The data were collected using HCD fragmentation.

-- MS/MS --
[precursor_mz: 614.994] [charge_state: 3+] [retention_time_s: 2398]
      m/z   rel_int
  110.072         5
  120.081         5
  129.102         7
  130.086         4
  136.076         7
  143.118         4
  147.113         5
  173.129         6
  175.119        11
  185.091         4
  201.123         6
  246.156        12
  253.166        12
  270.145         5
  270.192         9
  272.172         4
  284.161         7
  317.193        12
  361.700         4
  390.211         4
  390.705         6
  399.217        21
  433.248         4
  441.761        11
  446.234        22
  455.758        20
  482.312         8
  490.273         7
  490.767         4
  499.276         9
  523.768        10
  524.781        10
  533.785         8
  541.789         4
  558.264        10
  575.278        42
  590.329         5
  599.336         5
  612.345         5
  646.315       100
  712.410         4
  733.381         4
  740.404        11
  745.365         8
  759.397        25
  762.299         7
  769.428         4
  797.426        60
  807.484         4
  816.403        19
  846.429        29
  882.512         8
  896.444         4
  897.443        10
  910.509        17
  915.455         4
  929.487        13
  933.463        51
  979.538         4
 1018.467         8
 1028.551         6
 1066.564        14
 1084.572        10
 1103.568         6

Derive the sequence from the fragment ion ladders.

The neutral mass of the precursor (m/z 614.994, 3+) is 1841.960 Da.

y ions: C-terminus first, starting mass water plus a proton (19.018):
y1 175.119: +156.101 = R
y2 246.156: +71.037 = A
y3 317.193: +71.037 = A
y4 446.234: +129.041 = E
y5 575.278: +129.044 = E
y6 646.315: +71.037 = A
y7 759.397: +113.082 = L/I
y8 846.429: +87.032 = S
y9 933.463: +87.034 = S
y11 1103.568: +170.105 = tentatively A + V, or G + L/I, order unknown
Delta mass, final y ion to intact peptide (MH+): 739.40 = a stretch that the mass alone does not identify

b ladder as read from the N-terminus, with a proton (1.007) as the base:
b2 270.192: +269.185 = tentatively L/I + R, order unknown
b? 612.345: +342.153 = a stretch that the mass alone does not identify
b? 740.404: +128.059 = Q
b? 797.426: +57.022 = G
b? 910.509: +113.083 = L/I
b? 1084.572: +174.063 = a gap consistent with S + S

That gives {269.185}{342.153}QGLSSLAEEAAR; these steps do not settle the rest. L = Leu or Ile.

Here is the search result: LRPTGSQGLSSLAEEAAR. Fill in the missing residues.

269.185 Da is LR, whose residues add up to 269.185.
342.153 Da is PTGS, whose residues add up to 342.154.
Peptide mass: 1841.960 Da (calculated).

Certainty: 99%
Annotated peaks:
ion	m/z
LS-CO internal	173.129
y1+	175.119
LS internal	201.123
y2+	246.156
b2-NH3+	253.166
b2+	270.192
y3+	317.193
b7-H2O++	361.700
b8-H2O++	390.211
b8-NH3++	390.705
b8++	399.217
y4+	446.234
b9++	455.758
b10-H2O++	490.273
b10++	499.276
b11-H2O++	533.785
y5+	575.278
b12-H2O++	590.329
b12++	599.336
b6+	612.345
y6+	646.315
a7+	712.410
b7+	740.404
y7+	759.397
a8+	769.428
b8+	797.426
y8+	846.429
a9+	882.512
b9+	910.509
y9-H2O+	915.455
y9+	933.463
b10-H2O+	979.538
b11-H2O+	1066.564
b11+	1084.572
y11+	1103.568